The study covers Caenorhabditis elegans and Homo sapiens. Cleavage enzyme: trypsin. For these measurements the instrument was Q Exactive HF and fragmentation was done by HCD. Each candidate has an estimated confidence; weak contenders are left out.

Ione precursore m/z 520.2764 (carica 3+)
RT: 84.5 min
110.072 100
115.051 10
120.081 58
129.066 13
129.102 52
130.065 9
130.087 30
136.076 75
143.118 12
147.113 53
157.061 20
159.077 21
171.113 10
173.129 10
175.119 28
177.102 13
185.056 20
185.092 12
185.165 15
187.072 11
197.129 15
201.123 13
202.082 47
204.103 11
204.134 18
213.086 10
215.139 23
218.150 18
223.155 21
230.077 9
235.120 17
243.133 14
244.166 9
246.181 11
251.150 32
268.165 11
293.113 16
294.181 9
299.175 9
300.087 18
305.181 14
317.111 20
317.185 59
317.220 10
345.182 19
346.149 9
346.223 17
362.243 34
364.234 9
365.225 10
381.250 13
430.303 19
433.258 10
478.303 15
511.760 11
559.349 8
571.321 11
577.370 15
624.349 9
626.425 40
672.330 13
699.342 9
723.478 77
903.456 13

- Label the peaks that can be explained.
  Imm-H	110.072
y1-H2O	129.102
y1-NH3	130.087
Imm-Y	136.076
y1	147.113
y2-NH3	201.123
y2	218.150
a2	223.155
b2	251.150
y3	317.220
b3-H2O	346.223
b3	364.234
y4	430.303
b4-H2O	433.258
y5	559.349

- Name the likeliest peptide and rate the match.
  1. HILSEQEYEIVAK 99%